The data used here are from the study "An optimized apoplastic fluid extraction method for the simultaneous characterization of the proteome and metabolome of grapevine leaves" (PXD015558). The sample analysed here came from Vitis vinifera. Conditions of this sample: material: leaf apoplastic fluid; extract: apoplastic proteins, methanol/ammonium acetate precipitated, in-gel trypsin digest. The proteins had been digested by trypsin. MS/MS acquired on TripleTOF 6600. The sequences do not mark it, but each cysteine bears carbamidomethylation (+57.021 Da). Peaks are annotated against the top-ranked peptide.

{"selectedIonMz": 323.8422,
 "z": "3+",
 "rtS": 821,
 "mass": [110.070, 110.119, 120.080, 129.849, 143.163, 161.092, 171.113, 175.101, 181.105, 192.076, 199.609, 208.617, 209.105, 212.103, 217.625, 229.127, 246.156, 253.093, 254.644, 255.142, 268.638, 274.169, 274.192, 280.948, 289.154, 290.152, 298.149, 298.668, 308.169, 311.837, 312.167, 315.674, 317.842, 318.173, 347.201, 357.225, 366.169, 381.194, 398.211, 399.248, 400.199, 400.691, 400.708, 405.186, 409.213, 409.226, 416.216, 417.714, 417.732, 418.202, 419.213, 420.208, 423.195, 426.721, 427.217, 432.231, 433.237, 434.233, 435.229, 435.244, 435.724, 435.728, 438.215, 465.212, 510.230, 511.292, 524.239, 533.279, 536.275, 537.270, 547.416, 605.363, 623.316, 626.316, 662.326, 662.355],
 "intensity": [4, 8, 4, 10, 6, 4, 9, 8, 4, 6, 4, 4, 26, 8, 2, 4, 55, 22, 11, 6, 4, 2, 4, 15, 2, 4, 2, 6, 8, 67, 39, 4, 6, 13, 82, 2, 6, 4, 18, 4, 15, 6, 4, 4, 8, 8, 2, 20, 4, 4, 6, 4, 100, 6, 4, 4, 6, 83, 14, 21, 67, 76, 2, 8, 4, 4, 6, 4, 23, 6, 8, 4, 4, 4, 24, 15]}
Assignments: [(110.070, "imm(H)"), (171.113, "b2"), (208.617, "y4-H2O^2"), (209.105, "y4-NH3^2"), (212.103, "b4^2"), (217.625, "y4^2"), (229.127, "y2-NH3"), (246.156, "y2"), (253.093, "HD internal"), (268.638, "b5^2"), (274.169, "y5^2"), (290.152, "b3-H2O"), (308.169, "b3"), (312.167, "b6^2"), (317.842, "prec-H2O^3"), (318.173, "prec-NH3^3"), (347.201, "y3"), (398.211, "b8^2"), (400.199, "y7^2"), (400.708, "y7^2 isotope"), (405.186, "b4-H2O"), (416.216, "y4-H2O"), (423.195, "b4"), (426.721, "y8-H2O^2"), (427.217, "y8-NH3^2"), (434.233, "y4"), (435.229, "y4 isotope"), (435.244, "y4 isotope"), (435.724, "y8^2"), (536.275, "b5"), (537.270, "b5 isotope"), (623.316, "b6"), (662.355, "y6")]
Peptide candidates:
1. VAHDISTAR (confident)
Error: +0.9 ppm
Matched intensity: 63%
Measured neutral mass: 968.505 Da